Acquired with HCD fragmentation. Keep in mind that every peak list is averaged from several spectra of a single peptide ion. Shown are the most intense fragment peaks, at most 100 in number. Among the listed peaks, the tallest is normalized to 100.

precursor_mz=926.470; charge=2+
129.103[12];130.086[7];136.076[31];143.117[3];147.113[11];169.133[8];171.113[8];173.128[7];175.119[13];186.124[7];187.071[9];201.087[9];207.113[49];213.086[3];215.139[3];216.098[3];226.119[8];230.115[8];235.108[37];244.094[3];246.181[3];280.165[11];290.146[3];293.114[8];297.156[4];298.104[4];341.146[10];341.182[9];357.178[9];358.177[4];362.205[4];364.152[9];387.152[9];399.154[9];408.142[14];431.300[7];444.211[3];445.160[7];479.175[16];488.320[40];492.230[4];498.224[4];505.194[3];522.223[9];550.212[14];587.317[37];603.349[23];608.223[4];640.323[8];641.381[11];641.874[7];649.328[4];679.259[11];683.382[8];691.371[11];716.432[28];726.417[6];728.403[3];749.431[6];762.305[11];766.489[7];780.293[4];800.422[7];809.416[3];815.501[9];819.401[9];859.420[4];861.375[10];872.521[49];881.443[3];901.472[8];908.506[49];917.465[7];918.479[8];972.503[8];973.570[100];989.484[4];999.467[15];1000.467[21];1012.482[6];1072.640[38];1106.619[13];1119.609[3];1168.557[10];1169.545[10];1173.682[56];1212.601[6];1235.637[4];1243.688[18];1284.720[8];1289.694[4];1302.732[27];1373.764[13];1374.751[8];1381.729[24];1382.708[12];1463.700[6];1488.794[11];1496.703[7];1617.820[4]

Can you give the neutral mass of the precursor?
It is 1850.925 Da, since (m/z − 1.00728) × 2 gives that value.

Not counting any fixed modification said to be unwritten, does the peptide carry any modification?
Yes. Modification(s): carboxymethylation on K15.

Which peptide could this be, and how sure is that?
AYEDAETVTGVINGK(+58.01)VK
Assignment confidence: 99%

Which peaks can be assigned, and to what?
129.103 is y1-18, 130.086 is y1-17, 136.076 is immonium Y, 147.113 is y1, 187.071 is DA internal, 201.087 is AE internal, 207.113 is a2, 235.108 is b2, 246.181 is y2, 293.114 is YE internal, 358.177 is NGK(+58.01) internal, 364.152 is b3, 408.142 is YED internal, 445.160 is EDAE internal, 479.175 is b4, 522.223 is a5, 550.212 is b5, 603.349 is y5, 679.259 is b6, 716.432 is y6, 800.422 is y15-18^2, 809.416 is y15^2, 815.501 is y7, 872.521 is y8, 917.465 is parent-18^2, 973.570 is y9, 1072.640 is y10, 1173.682 is y11, 1284.720 is y12-18, 1302.732 is y12, 1373.764 is y13, 1374.751 is y13 13C, 1488.794 is y14, 1617.820 is y15

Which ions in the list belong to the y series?
y1, y2, y5, y6, y7, y8, y9, y10, y11, y12, y13, y14 and y15.

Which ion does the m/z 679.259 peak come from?
Peak m/z 679.259 -> b6: the first 6 residues (AYEDAE), charge 1+.